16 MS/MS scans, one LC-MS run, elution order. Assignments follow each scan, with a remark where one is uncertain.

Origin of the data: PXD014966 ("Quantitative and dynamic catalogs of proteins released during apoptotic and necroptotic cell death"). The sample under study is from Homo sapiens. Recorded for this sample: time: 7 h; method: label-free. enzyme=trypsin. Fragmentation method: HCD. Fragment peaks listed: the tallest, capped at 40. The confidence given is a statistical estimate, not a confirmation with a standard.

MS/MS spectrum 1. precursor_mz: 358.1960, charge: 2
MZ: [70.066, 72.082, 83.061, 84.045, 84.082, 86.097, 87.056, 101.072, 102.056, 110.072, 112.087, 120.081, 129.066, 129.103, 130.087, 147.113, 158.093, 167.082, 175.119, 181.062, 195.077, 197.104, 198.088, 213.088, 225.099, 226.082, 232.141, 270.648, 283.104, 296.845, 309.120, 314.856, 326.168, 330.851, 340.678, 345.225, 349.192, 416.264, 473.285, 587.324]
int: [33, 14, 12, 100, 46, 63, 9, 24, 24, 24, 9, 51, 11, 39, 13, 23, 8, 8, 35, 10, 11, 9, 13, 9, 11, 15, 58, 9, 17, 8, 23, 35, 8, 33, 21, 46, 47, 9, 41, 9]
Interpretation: QNGAIGR
Reliability: secure, 99%
Mods: none
Chemical formula: C28H50N12O10
Precursor mass error: +0.2 ppm
Source protein: ATP-dependent RNA helicase DHX15 (DHX15, O43143)
Order taken from the database: none
Labelled peaks:
mz,ion
175.119,y1
232.141,y2
345.225,y3
416.264,y4
473.285,y5
587.324,y6
158.093,y1-17
225.099,b2-18
226.082,b2-17
283.104,b3-17
101.072,a1
349.192,parent-18^2
84.045,imm(Q-17)
86.097,imm(L/I)
87.056,imm(N)
112.087,imm(R-17)

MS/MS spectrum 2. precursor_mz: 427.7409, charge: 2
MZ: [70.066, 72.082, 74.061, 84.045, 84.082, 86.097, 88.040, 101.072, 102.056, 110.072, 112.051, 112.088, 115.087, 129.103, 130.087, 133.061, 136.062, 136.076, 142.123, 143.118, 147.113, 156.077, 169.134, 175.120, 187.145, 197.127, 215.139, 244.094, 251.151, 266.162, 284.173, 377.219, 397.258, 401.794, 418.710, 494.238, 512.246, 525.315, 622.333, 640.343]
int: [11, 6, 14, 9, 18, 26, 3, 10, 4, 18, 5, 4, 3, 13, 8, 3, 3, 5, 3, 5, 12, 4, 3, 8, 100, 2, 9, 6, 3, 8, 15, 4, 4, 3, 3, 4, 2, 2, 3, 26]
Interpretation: TIDQIHK
Reliability: secure, 99%
Mods: none
Chemical formula: C37H63N11O12
Precursor mass error: +1.7 ppm
Source protein: Eukaryotic translation initiation factor 4 gamma 1 (EIF4G1, Q04637)
Order taken from the database: none
Labelled peaks:
mz,ion
147.113,y1
284.173,y2
397.258,y3
525.315,y4
640.343,y5
377.219,y6^2
215.139,b2
129.103,y1-18
130.087,y1-17
266.162,y2-18
622.333,y5-18
197.127,b2-18
74.061,a1
187.145,a2
244.094,internal DQ
251.151,internal IH
494.238,internal DQIH
84.045,imm(Q-17)
84.082,imm(K-17)
86.097,imm(L/I)
88.040,imm(D)
101.072,imm(Q)
110.072,imm(H)

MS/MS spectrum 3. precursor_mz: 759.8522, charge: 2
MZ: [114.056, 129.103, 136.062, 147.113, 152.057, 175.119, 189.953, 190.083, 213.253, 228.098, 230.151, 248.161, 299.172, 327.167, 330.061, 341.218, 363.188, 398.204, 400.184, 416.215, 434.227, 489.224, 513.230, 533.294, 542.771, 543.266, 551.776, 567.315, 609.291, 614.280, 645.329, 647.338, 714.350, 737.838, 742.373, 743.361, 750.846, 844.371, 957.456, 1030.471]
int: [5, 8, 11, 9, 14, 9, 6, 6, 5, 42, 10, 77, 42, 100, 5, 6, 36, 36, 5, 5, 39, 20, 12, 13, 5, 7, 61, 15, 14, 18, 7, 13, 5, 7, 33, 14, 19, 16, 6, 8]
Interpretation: ATEDQLSERPC(cam)GR
Reliability: probable, 90%
Mods: carbamidomethylation on C11
Chemical formula: C59H99N21O24S
Precursor mass error: +0.4 ppm
Source protein: Rho guanine nucleotide exchange factor 6 (ARHGEF6, Q15052)
Order taken from the database: A1-E3, Q5-E8, P10-G12
Labelled peaks:
mz,ion
175.119,y1
489.224,y4
645.329,y5
551.776,y9^2
609.291,y10^2
1030.471,b9
844.371,y7-17
957.456,y8-17
542.771,y9-18^2
543.266,y9-17^2
750.846,parent-18^2

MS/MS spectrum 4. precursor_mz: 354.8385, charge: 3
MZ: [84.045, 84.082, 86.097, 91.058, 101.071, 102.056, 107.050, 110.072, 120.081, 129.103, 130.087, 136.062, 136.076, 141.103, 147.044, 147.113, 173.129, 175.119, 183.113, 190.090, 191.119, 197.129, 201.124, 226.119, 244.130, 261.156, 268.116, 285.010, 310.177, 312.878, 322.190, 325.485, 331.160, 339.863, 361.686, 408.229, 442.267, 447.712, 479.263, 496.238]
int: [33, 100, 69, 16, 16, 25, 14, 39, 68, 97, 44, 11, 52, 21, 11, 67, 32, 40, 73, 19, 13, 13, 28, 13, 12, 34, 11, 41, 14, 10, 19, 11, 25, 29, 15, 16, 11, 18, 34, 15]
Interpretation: APGDHQFYK
Reliability: secure, 99%
Mods: none
Chemical formula: C49H67N13O14
Precursor mass error: +0.6 ppm
Source protein: DENN domain-containing protein 3 (DENND3, A2RUS2)
Order taken from the database: H5-F7
Labelled peaks:
mz,ion
147.113,y1
310.177,y2
361.686,y5^2
447.712,y7^2
496.238,y8^2
331.160,y8^3
226.119,b3
129.103,y1-18
130.087,y1-17
141.103,a2
84.045,imm(Q-17)
84.082,imm(K-17)
101.071,imm(Q)
110.072,imm(H)
120.081,imm(F)
136.076,imm(Y)

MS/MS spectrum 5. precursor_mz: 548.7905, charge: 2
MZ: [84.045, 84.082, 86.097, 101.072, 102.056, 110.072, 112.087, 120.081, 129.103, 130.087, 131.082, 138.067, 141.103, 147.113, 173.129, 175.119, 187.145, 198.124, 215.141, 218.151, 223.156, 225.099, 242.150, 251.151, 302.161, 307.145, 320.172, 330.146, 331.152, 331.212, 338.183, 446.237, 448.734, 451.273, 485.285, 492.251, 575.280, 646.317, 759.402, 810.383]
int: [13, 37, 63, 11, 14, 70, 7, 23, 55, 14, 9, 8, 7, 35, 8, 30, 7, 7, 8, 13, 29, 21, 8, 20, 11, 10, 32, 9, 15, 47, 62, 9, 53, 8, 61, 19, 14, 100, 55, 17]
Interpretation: LSHIAEDVGR
Reliability: secure, 99%
Mods: none
Chemical formula: C46H77N15O16
Precursor mass error: -0.8 ppm
Source protein: Rho GTPase-activating protein 4 (ARHGAP4, P98171)
Order taken from the database: V8-G9
Labelled peaks:
mz,ion
175.119,y1
331.212,y3
446.237,y4
575.280,y5
646.317,y6
759.402,y7
448.734,y8^2
492.251,y9^2
338.183,b3
320.172,b3-18
173.129,a2
223.156,internal HI-28
225.099,internal SH
251.151,internal HI
84.045,imm(E-18)
86.097,imm(L/I)
102.056,imm(E)
110.072,imm(H)
112.087,imm(R-17)

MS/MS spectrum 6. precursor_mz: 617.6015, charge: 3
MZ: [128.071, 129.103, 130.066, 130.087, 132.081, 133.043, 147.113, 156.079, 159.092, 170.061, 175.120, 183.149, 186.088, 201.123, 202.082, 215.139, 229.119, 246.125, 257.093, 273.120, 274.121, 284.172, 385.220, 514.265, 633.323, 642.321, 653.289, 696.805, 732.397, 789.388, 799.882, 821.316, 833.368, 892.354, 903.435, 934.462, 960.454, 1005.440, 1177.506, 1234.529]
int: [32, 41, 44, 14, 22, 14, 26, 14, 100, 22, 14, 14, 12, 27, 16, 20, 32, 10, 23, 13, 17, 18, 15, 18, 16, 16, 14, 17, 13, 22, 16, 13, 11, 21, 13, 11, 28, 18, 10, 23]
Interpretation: WSGQSAGGC(cam)GNFQETHK
Reliability: secure, 99%
Mods: carbamidomethylation on C9
Chemical formula: C77H111N25O27S
Precursor mass error: +1.3 ppm
Source protein: Calpain-7 (CAPN7, Q9Y6W3)
Order taken from the database: W1-S2, G3-Q4, G8-C9
Labelled peaks:
mz,ion
147.113,y1
284.172,y2
385.220,y3
514.265,y4
642.321,y5
789.388,y6
903.435,y7
960.454,y8
1177.506,y10
1234.529,y11
653.289,y12^2
696.805,y13^2
274.121,b2
129.103,y1-18
130.087,y1-17
246.125,a2
186.088,internal GQ
273.120,internal SGQ
133.043,imm(C(cam))
159.092,imm(W)

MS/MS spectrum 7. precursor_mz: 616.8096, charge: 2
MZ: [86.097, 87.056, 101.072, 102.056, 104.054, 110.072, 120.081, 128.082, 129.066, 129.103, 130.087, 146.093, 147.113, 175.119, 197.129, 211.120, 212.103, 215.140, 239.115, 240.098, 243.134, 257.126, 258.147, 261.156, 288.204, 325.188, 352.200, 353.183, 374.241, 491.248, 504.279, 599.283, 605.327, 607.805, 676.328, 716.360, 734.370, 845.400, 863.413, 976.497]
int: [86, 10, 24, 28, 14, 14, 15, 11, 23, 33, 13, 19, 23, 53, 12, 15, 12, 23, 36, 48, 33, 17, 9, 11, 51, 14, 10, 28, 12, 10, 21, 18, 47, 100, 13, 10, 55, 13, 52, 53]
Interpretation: QQLEETSEIR
Reliability: secure, 99%
Mods: none
Chemical formula: C50H85N15O21
Precursor mass error: +0.2 ppm
Source protein: Microtubule-actin cross-linking factor 1, isoforms 1/2/3/4/5 (MACF1, Q9UPN3)
Order taken from the database: S7-E8
Labelled peaks:
mz,ion
175.119,y1
288.204,y2
504.279,y4
605.327,y5
734.370,y6
863.413,y7
976.497,y8
257.126,b2
716.360,y6-18
845.400,y7-18
239.115,b2-18
240.098,b2-17
352.200,b3-18
353.183,b3-17
101.072,a1
607.805,parent-18^2
215.140,internal LE-28
243.134,internal LE
86.097,imm(L/I)
102.056,imm(E)

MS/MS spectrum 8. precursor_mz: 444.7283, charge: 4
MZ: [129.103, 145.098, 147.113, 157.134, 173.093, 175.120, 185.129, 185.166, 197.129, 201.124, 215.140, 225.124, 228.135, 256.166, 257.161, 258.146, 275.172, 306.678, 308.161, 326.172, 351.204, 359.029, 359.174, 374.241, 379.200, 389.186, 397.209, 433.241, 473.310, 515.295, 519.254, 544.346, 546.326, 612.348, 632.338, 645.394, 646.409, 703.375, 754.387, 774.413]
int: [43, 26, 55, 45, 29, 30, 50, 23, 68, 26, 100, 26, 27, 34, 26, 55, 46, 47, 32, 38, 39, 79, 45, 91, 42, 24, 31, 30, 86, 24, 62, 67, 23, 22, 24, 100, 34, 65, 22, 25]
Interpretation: M(ox)QLPSAAGLHPTGHQSK
Reliability: uncertain, 60%
Labelled peaks:
mz,ion
147.113,y1
754.387,y7
389.186,b3
129.103,y1-18
173.093,y3-17^2

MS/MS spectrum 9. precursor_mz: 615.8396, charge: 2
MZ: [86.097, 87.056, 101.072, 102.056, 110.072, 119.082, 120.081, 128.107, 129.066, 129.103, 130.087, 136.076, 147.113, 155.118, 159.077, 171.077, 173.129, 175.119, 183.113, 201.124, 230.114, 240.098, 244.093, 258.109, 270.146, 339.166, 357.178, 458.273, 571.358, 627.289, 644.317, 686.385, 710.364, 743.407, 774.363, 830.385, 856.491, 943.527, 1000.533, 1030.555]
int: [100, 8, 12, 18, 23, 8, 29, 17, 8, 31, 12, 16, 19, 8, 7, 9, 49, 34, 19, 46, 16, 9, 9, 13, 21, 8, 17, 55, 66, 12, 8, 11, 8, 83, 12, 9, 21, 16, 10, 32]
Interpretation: VTSSLGDIPVSR
Reliability: secure, 99%
Mods: none
Chemical formula: C52H91N15O19
Precursor mass error: +2.5 ppm
Source protein: ADP-ribosylation factor-binding protein GGA2 (GGA2, Q9UJY4)
Order taken from the database: V1-T2, P9-S11
Labelled peaks:
mz,ion
175.119,y1
458.273,y4
571.358,y5
686.385,y6
743.407,y7
856.491,y8
943.527,y9
1030.555,y10
201.124,b2
183.113,b2-18
270.146,b3-18
357.178,b4-18
173.129,a2
86.097,imm(L/I)

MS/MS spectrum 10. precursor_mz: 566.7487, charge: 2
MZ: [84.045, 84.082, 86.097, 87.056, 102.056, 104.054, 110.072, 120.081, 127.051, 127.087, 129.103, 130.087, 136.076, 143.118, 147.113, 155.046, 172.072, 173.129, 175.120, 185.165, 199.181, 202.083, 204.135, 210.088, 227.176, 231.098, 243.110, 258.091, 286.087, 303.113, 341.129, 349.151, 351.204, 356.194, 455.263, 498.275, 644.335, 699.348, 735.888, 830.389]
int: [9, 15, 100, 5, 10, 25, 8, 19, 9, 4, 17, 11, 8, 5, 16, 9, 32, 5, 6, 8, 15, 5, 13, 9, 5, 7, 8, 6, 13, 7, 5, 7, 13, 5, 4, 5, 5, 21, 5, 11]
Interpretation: GNMMSNFFGK
Reliability: secure, 99%
Mods: none
Chemical formula: C49H73N13O14S2
Precursor mass error: -1.1 ppm
Source protein: DNA polymerase delta subunit 3 (POLD3, Q15054)
Order taken from the database: G1-N2, S5-N6
Labelled peaks:
mz,ion
147.113,y1
204.135,y2
351.204,y3
498.275,y4
699.348,y6
830.389,y7
172.072,b2
303.113,b3
129.103,y1-18
130.087,y1-17
155.046,b2-17
286.087,b3-17
349.151,internal SNF
84.082,imm(K-17)
87.056,imm(N)
104.054,imm(M)
120.081,imm(F)

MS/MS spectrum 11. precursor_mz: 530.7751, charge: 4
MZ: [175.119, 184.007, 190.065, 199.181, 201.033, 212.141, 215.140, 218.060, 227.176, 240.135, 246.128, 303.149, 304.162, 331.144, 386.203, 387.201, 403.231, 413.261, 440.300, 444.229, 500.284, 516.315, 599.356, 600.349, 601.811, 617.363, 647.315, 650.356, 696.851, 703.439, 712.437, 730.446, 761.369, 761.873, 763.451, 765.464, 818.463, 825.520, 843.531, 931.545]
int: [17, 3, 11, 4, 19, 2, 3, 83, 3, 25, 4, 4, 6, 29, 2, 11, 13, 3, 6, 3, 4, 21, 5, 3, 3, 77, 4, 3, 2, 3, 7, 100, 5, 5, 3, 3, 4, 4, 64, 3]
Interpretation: RGIIPLDAHC(cam)C(cam)VEVLPDR
Reliability: probable, 90%
Mods: carbamidomethylation on C10 and carbamidomethylation on C11
Chemical formula: C90H150N28O27S2
Precursor mass error: +2.2 ppm
Source protein: Differentially expressed in FDCP 6 homolog (DEF6, Q9H4E7)
Order taken from the database: R1-I4, P5-D7, A8-C11, P16-D17
Labelled peaks:
mz,ion
175.119,y1
387.201,y3
500.284,y4
599.356,y5
440.300,b4
765.464,b7
647.315,b11^2
696.851,b12^2
761.369,b13^2
212.141,b4-17^2
761.873,b13^2 M+1
Probable co-eluting peptide: GC(cam)ILTLVER (2+, m/z 530.80): b2 218.060, y2 304.162, b3 331.144, y3 403.231, b4 444.229, y4 516.315, y5 617.363, y6 730.446, y7 843.531

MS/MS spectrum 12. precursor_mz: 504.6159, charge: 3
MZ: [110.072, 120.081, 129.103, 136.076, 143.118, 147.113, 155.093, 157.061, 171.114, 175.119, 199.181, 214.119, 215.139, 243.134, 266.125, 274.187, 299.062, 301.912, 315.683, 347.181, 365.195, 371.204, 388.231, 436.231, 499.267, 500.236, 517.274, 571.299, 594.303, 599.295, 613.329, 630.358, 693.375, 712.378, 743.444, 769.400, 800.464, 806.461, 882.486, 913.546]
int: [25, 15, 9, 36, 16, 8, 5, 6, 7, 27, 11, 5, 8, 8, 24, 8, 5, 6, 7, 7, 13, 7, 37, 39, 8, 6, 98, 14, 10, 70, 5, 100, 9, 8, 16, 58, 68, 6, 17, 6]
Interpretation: HQVAYLGLLENVR
Reliability: secure, 99%
Mods: none
Chemical formula: C68H110N20O19
Precursor mass error: +0.2 ppm
Source protein: Unconventional myosin-Ig (MYO1G, B0I1T2)
Order taken from the database: H1-Q2
Labelled peaks:
mz,ion
175.119,y1
274.187,y2
388.231,y3
517.274,y4
630.358,y5
315.683,y5^2
743.444,y6
800.464,y7
913.546,y8
266.125,b2
365.195,b3
436.231,b4
599.295,b5
712.378,b6
769.400,b7
882.486,b8
371.204,y3-17
499.267,y4-18
613.329,y5-17
347.181,b3-18
571.299,a5
143.118,internal VA-28
171.114,internal VA
214.119,internal NV
215.139,internal LE-28
243.134,internal LE
110.072,imm(H)
136.076,imm(Y)

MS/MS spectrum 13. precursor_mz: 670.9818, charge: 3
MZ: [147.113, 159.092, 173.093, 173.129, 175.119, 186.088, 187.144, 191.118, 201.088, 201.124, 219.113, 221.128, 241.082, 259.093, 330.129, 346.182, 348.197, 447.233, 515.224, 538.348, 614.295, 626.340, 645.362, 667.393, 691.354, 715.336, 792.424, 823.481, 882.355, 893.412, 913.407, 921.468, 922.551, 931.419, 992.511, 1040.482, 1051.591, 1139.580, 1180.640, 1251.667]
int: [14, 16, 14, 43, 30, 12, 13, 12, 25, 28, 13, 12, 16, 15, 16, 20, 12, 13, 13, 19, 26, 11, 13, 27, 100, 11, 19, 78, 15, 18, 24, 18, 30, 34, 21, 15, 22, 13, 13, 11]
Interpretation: GQM(ox)LGLGNPSFSDPFTGGGR
Reliability: probable, 90%
Mods: oxidation on M3
Chemical formula: C86H131N25O29S
Precursor mass error: -1.5 ppm
Source protein: Phospholipase A-2-activating protein (PLAA, Q9Y263)
Order taken from the database: G1-Q2, M3-S10, S12-D13, P14-F15
Labelled peaks:
mz,ion
175.119,y1
346.182,y4
447.233,y5
691.354,y7
893.412,y9
1040.482,y10
186.088,b2
Probable co-eluting peptide: TFEHVTSEIGAEEAEEVGVEHLLR (4+, m/z 671.08): b4 515.224, y4 538.348, b5 614.295, y5 667.393, y7 823.481, y8 922.551, b8 931.419, y9 1051.591, y10 1180.640, y11 1251.667

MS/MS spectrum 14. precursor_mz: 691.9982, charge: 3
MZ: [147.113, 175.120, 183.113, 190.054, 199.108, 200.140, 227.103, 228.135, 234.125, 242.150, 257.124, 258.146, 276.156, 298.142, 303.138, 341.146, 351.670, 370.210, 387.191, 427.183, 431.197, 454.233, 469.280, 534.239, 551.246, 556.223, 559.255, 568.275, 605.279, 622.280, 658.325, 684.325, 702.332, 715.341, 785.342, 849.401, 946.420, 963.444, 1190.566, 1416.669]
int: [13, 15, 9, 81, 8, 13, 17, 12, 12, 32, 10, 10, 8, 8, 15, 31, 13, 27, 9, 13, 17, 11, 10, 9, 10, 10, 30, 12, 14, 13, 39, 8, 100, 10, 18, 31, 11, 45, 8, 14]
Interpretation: (ac)-M(ox)LQQVPENINFPAEEEK
Reliability: secure, 99%
Mods: acetylation on the N-terminus and oxidation on M1
Chemical formula: C90H140N22O32S
Precursor mass error: +0.1 ppm
Source protein: Isoleucine--tRNA ligase, cytoplasmic (IARS1, P41252)
Order taken from the database: P6-E7, N8-I9
Labelled peaks:
mz,ion
147.113,y1
276.156,y2
534.239,y4
605.279,y5
702.332,y6
351.670,y6^2
849.401,y7
963.444,y8
1190.566,y10
1416.669,y12
190.054,b1
303.138,b2
431.197,b3
559.255,b4
658.325,b5
258.146,y2-18
387.191,y3-18
684.325,y6-18
946.420,y8-17
199.108,internal PE-28
200.140,internal QV-28
227.103,internal PE
228.135,internal QV
242.150,internal LQ
257.124,internal QQ
298.142,internal PAE
341.146,internal PEN
370.210,internal LQQ
427.183,internal PAEE
454.233,internal QVPE
469.280,internal LQQV
556.223,internal PAEEE
568.275,internal PENIN
715.341,internal PENINF

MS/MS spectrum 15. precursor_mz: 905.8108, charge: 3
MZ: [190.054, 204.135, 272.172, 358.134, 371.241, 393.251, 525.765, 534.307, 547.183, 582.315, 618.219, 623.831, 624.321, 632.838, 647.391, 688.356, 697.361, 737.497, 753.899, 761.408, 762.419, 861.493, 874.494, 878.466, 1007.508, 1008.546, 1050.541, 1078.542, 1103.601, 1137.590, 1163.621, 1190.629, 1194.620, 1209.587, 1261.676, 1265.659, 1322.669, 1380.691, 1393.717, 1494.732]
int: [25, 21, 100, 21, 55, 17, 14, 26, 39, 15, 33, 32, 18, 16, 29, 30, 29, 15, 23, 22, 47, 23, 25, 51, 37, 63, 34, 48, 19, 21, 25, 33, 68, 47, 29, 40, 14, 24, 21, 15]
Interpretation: KLPLTALAQNM(ox)QEASTQLEDSLLGK
Reliability: probable, 90%
Mods: oxidation on M11
Chemical formula: C116H199N31O41S
Precursor mass error: -2.0 ppm
Source protein: Rho GTPase-activating protein 17 (ARHGAP17, Q68EM7)
Order taken from the database: K1-L7, A8-E13, T16-Q17, E19-L23, G24-K25
Labelled peaks:
mz,ion
204.135,y2
761.408,y7
874.494,y8
1103.601,y10
1190.629,y11
1261.676,y12
737.497,b7

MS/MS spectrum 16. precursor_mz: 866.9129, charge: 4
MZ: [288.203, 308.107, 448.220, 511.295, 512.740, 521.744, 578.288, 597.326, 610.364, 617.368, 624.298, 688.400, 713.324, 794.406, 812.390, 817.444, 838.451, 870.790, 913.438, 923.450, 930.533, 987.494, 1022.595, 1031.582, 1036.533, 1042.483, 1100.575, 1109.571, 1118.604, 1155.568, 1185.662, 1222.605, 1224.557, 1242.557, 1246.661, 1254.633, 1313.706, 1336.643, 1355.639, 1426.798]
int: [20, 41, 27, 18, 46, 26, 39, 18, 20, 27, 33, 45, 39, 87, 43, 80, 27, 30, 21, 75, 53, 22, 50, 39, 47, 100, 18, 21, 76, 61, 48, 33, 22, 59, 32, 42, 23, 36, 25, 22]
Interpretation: NRSPEEVTELVLDNC(cam)LC(cam)VNGEIEGLNDTFK
Reliability: probable, 90%
Mods: carbamidomethylation on C15 and carbamidomethylation on C17
Chemical formula: C145H234N40O54S2
Precursor mass error: -0.3 ppm
Source protein: Acidic leucine-rich nuclear phosphoprotein 32 family member E (ANP32E, Q9BTT0)
Order taken from the database: N1-E6, L12-V18, G20-E21, G24-L25, N26-K30
Labelled peaks:
mz,ion
624.298,y5
794.406,y7
923.450,y8
1036.533,y9
1222.605,y11
1336.643,y12
713.324,b6
812.390,b7
913.438,b8
1042.483,b9
521.744,b9^2
1155.568,b10
578.288,b10^2
1254.633,b11
448.220,b8-18^2
512.740,b9-18^2
1355.639,b24-18^2